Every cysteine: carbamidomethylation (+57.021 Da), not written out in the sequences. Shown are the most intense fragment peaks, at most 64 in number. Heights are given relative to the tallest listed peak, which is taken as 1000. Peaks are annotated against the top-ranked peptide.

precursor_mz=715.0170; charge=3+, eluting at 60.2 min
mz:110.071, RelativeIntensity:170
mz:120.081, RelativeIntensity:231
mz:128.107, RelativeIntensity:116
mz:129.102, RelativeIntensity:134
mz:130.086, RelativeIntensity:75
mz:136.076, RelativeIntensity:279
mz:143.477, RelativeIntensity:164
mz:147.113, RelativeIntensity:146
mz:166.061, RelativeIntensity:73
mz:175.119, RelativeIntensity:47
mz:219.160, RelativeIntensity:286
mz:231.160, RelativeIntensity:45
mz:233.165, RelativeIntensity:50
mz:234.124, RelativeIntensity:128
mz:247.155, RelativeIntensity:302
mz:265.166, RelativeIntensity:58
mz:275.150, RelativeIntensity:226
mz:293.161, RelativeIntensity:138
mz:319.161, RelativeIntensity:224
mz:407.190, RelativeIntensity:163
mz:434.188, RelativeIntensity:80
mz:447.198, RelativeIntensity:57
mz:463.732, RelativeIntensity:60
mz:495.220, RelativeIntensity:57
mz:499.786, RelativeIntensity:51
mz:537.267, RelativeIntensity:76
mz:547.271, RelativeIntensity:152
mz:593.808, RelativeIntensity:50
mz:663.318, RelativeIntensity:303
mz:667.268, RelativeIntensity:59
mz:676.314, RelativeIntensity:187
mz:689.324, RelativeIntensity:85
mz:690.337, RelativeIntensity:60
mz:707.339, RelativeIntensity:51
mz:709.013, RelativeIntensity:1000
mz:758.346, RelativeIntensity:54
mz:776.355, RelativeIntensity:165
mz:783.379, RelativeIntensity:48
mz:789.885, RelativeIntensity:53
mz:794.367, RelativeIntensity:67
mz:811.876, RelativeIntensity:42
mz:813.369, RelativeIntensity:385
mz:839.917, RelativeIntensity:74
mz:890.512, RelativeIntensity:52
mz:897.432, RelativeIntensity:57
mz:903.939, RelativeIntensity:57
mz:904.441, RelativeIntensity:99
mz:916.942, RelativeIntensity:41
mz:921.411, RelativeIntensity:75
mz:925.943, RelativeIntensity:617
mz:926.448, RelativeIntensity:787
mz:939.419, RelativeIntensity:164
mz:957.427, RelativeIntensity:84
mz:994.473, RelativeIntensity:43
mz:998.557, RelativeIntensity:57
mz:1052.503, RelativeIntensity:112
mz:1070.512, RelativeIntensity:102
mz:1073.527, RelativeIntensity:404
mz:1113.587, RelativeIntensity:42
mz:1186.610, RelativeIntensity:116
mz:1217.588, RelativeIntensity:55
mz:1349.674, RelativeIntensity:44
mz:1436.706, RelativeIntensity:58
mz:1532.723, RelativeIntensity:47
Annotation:
110.07  immonium H
120.08  immonium F
128.11  a1
129.10  y1-H2O
130.09  y1-NH3
136.08  immonium Y
147.11  y1
265.17  a2
275.15  b2-H2O
293.16  b2
319.16  y3
407.19  y7++
434.19  y4
447.20  b4-H2O
463.73  y8++
495.22  internal HELD
537.27  y9++
547.27  y5
593.81  y10++
663.32  y17+++
676.31  y6
689.32  b6-H2O
707.34  b6
709.01  precursor-H2O+++
776.36  b7-H2O
783.38  y13++
789.89  b13-H2O++
794.37  b7
813.37  y7
839.92  y14++
897.43  y15++
903.94  b15-H2O++
904.44  b15-H2O++ 13C
916.94  y16-H2O++
925.94  y16++
926.45  y8
939.42  b8-H2O
957.43  b8
994.47  y17++
1052.50  b9-H2O
1070.51  b9
1073.53  y9
1186.61  y10
1217.59  b10
1349.67  y11
1436.71  y12
ID: (+42.01)-IHGDLESYIFLHELDGDK (prob. 70%)
Neutral mass: 2142.029 Da

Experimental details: The sample was taken from Caenorhabditis elegans. The sample: treatment: BS3 cross-linking; dose: 0.5 mM BS3; extract: in-gel trypsin digest of cross-linked bands. The proteins had been digested by trypsin. What were the spectra measured on? Orbitrap Ascend.